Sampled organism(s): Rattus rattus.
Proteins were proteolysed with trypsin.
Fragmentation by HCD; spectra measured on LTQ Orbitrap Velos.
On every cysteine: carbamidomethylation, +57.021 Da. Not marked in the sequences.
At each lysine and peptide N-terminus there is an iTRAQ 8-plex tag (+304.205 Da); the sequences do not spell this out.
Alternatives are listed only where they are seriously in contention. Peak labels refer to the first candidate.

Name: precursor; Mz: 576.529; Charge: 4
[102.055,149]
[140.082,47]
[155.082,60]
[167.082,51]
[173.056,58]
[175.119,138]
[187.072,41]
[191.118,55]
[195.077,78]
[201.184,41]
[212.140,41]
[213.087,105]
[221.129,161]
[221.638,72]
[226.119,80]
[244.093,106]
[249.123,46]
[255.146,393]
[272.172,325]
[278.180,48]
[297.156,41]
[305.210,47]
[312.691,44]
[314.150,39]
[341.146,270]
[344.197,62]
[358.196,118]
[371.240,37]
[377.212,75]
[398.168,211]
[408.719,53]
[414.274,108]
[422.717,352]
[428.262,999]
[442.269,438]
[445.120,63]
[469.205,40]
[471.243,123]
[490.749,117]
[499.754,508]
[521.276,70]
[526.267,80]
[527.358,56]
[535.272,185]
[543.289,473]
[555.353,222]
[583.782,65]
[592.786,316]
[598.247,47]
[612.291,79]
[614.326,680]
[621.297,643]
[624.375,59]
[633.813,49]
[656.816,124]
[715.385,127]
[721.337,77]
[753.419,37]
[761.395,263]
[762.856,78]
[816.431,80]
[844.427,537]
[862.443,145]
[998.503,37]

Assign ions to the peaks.
428.262: y4; 614.326: y6; 621.297: b9²⁺; 844.427: b4; 499.754: b6²⁺; 543.289: y5; 442.269: b1; 255.146: y2-NH3; 422.717: b4²⁺; 272.172: y2; 592.786: b8²⁺; 341.146: PGAD internal; 761.395: y7; 555.353: b2; 398.168: PGADG internal; 535.272: b7²⁺; 221.129: TF-CO internal; 102.055: E immonium; 862.443: y8; 175.119: y1; 715.385: b3; 656.816: b10²⁺; 471.243: b5²⁺; 358.196: b3²⁺; 490.749: b6-H2O²⁺; 414.274: a1; 244.093: GAD internal; 816.431: a4; 526.267: y5-NH3; 226.119: PGA internal; 612.291: b9-H2O²⁺; 762.856: b12-H2O²⁺; 721.337: b11²⁺; 221.638: b1²⁺; 583.782: b8-H2O²⁺; 155.082: PG internal; 173.056: DG internal; 527.358: a2; 278.180: b2²⁺; 305.210: whole tag; 249.123: TF internal; 187.072: AD internal; 469.205: PGADGA internal; 371.240: y3; 998.503: b6

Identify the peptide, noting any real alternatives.
1. HLCEPGADGAETFADGVPR (0.99)

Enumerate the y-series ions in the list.
y1, y2, y3, y4, y5, y6, y7 and y8.

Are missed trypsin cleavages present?
No site was missed.